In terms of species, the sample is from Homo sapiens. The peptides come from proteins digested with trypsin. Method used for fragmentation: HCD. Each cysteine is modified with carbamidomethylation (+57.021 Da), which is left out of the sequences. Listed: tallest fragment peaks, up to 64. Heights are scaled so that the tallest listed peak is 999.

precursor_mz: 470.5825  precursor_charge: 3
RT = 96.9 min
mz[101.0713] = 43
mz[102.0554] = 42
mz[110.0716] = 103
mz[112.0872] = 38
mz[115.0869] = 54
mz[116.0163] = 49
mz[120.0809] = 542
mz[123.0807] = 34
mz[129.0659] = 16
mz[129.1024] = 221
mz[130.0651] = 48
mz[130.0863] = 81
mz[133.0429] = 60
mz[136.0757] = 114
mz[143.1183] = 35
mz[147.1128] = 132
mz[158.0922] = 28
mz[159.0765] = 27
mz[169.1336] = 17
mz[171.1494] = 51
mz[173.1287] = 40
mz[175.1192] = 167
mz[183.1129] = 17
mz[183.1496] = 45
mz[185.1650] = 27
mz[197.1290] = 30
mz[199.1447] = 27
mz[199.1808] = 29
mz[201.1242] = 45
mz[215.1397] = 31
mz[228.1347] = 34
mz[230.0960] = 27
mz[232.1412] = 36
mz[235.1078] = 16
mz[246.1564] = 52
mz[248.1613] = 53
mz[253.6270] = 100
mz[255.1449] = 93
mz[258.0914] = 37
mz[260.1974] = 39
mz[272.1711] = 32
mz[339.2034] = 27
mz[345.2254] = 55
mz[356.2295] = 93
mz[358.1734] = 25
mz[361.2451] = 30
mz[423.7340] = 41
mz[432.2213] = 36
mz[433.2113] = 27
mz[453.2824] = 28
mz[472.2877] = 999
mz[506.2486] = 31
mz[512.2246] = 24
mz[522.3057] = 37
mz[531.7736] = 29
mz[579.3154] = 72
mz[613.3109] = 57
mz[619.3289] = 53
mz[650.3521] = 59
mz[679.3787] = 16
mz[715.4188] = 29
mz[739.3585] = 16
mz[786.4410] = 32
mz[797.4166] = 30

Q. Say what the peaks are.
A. 147.1128: y1 | 248.1613: y2 | 361.2451: y3 | 579.3154: y5 | 650.3521: y6 | 797.4166: y7 | 356.2295: b3 | 453.2824: b4 | 613.3109: b5 | 129.1024: y1-H2O | 130.0863: y1-NH3 | 120.0809: b2-H2O++ | 339.2034: b3-NH3 | 433.2113: SMLT internal | 101.0713: Q immonium | 133.0429: C(cam) immonium

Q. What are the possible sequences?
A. KQVPCFASMLTK - 0.99